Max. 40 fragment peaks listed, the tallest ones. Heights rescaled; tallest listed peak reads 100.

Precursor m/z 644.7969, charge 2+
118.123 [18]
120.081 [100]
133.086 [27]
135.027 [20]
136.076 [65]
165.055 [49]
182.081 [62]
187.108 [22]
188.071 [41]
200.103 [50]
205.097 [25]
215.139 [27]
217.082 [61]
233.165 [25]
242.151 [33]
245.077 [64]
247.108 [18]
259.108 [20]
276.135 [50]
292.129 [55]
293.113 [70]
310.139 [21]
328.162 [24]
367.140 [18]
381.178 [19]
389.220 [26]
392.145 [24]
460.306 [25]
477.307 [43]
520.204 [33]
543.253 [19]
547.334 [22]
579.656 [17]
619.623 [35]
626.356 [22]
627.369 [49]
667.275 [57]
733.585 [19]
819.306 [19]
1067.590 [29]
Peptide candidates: {"DEFQFLQAQY": "high"}
Molecular formula: C60H81N13O19 | Theoretical neutral mass: 1287.5772 Da | Cleavages seen: 7 of 9 | Observed mass: 1287.579 Da | Residues the ladder does not order: D1-E2, L6-Q7
Peak annotations: 120.081 (imm(F)), 293.113 (y2-17), 136.076 (imm(Y)), 245.077 (b2), 182.081 (y1), 217.082 (a2), 667.275 (b5), 292.129 (y2-18), 200.103 (int. QA), 276.135 (int. FQ), 520.204 (b4), 242.151 (int. LQ), 389.220 (int. QFL), 328.162 (int. QAQ), 392.145 (b3), 310.139 (y2), 381.178 (y3)

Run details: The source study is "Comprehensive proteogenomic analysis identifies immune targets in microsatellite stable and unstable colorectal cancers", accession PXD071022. The origin of the sample is Homo sapiens. Conditions of this sample: material: primary tumor tissue (large intestine); clinical group: colorectal adenocarcinoma; extract: HLA class I peptides (W6/32 immunoprecipitation). Peptides analyzed as is, no protease digest. Measured on Orbitrap Ascend.